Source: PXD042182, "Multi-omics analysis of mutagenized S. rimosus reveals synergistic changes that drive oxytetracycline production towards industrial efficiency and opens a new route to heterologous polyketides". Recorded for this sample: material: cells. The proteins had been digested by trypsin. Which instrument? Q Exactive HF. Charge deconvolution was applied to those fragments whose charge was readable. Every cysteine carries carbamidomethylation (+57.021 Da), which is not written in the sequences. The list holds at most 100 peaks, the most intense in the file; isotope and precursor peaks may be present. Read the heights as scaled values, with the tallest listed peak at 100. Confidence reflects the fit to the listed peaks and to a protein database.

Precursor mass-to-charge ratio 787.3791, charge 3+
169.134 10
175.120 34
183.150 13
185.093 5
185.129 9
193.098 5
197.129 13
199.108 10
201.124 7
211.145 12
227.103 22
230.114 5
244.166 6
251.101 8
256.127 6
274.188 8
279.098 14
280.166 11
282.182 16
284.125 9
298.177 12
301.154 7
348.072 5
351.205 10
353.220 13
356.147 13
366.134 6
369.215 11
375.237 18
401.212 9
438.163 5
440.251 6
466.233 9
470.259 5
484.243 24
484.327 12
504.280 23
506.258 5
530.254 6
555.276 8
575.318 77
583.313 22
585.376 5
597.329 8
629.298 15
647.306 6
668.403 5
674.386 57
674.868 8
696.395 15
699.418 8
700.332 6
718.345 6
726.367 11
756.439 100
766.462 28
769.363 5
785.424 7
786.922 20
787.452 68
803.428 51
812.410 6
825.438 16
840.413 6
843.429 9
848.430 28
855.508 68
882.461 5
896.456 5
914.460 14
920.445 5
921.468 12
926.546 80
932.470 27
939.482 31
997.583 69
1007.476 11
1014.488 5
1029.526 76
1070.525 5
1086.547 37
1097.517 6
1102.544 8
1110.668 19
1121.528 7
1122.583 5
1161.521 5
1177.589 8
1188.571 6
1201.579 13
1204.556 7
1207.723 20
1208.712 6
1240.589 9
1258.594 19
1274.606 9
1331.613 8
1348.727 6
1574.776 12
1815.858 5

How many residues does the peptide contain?
It contains 23 residues.

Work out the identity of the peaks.
175.120 [y1] | 274.188 [y2] | 375.237 [y3] | 504.280 [y4] | 575.318 [y5] | 674.386 [y6] | 803.428 [y7] | 932.470 [y8] | 1029.526 [y9] | 1086.547 [y10] | 1201.579 [y11] | 1258.594 [y12] | 197.129 [b2] | 583.313 [b6] | 696.395 [b7] | 825.438 [b8] | 882.461 [b9] | 939.482 [b10] | 1102.544 [b11] | 1274.606 [b13] | 1331.613 [b14] | 785.424 [y7-H2O] | 914.460 [y8-H2O] | 506.258 [y9-H2O++] | 1240.589 [y12-H2O] | 921.468 [b10-H2O] | 169.134 [a2] | 668.403 [a7] | 280.166 [int PVT-H2O] | 284.125 [int GPE] | 298.177 [int PVT] | 356.147 [int PEE] | 369.215 [int PVTA] | 484.243 [int PVTAD] | 597.329 [int PVTADI]

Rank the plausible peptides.
VPVTADIEGGYGDGPEEVAETVR (confidence 0.98)

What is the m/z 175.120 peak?
The identity of the m/z 175.120 peak is y1: the last residue (R), charge 1+.

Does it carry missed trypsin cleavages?
There are none.

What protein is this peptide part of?
Carboxyvinyl-carboxyphosphonate phosphorylmutase (bcpA1, A0ABY3YUX1), residues 96 to 118.

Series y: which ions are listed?
y1, y2, y3, y4, y5, y6, y7, y8, y9, y10, y11 and y12.